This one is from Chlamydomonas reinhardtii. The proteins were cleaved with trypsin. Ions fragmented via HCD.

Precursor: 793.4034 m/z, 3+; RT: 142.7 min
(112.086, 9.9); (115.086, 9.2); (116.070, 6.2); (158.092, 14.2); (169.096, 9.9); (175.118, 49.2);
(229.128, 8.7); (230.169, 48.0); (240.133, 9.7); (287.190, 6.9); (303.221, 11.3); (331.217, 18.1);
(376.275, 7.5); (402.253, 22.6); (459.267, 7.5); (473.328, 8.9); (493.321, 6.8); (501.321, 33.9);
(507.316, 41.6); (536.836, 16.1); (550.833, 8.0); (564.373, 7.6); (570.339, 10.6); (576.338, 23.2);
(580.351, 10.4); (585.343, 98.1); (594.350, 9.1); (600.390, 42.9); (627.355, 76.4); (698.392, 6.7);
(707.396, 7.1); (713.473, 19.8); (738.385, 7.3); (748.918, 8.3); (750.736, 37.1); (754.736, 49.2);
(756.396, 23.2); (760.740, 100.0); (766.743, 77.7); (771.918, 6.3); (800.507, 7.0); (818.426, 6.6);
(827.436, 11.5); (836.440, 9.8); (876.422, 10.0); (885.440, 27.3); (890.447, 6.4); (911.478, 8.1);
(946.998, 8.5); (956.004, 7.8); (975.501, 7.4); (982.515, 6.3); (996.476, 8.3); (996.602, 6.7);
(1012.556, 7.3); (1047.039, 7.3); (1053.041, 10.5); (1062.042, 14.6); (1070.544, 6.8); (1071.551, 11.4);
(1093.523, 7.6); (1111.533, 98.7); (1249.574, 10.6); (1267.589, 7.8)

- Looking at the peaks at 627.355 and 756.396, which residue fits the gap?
  With a residue mass of 129.043, glutamate (E) matches the gap of 129.041.

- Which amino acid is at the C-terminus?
  Arginine (R).

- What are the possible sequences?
  (tmt)-TAVVLSGRSS(ph)PEEEPAAAAAR
Match confidence: 0.98
Also possible: none close

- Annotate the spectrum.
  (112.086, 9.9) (imm R-NH3); (115.086, 9.2) (none); (116.070, 6.2) (none); (158.092, 14.2) (y1-NH3); (169.096, 9.9) (internal-PA); (175.118, 49.2) (y1);
(229.128, 8.7) (y2-NH3); (230.169, 48.0) (cleaved tag); (240.133, 9.7) (internal-PAA); (287.190, 6.9) (none); (303.221, 11.3) (a1); (331.217, 18.1) (b1);
(376.275, 7.5) (none); (402.253, 22.6) (b2); (459.267, 7.5) (y5); (473.328, 8.9) (a3); (493.321, 6.8) (none); (501.321, 33.9) (b3);
(507.316, 41.6) (b8++); (536.836, 16.1) (none); (550.833, 8.0) (b9++); (564.373, 7.6) (none); (570.339, 10.6) (none); (576.338, 23.2) (none);
(580.351, 10.4) (none); (585.343, 98.1) (b10-H3PO4++); (594.350, 9.1) (none); (600.390, 42.9) (b4); (627.355, 76.4) (y7); (698.392, 6.7) (b12-H3PO4++);
(707.396, 7.1) (none); (713.473, 19.8) (b5); (738.385, 7.3) (y8-H2O); (748.918, 8.3) (none); (750.736, 37.1) (none); (754.736, 49.2) (none);
(756.396, 23.2) (y8); (760.740, 100.0) (precursor-H3PO4+++); (766.743, 77.7) (none); (771.918, 6.3) (none); (800.507, 7.0) (b6); (818.426, 6.6) (none);
(827.436, 11.5) (b14-H3PO4++); (836.440, 9.8) (none); (876.422, 10.0) (b14++); (885.440, 27.3) (y9); (890.447, 6.4) (y18-H3PO4++); (911.478, 8.1) (b16-H3PO4++);
(946.998, 8.5) (b17-H3PO4++); (956.004, 7.8) (none); (975.501, 7.4) (y20-H3PO4++); (982.515, 6.3) (b18-H3PO4++); (996.476, 8.3) (y10-H2O); (996.602, 6.7) (b8-NH3);
(1012.556, 7.3) (none); (1047.039, 7.3) (none); (1053.041, 10.5) (none); (1062.042, 14.6) (none); (1070.544, 6.8) (none); (1071.551, 11.4) (none);
(1093.523, 7.6) (y11-H2O); (1111.533, 98.7) (y11); (1249.574, 10.6) (none); (1267.589, 7.8) (y13-H3PO4)

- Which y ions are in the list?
  y1, y5, y7, y8, y9 and y11.

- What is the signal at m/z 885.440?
  m/z 885.440 is identified as y9, representing the last 9 residues (EEPAAAAAR), charge 1+.

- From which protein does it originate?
  Cyclic nucleotide-binding domain-containing protein (CHLRE_12g553900v5, A0A2K3D5Y0), residues 709 to 729.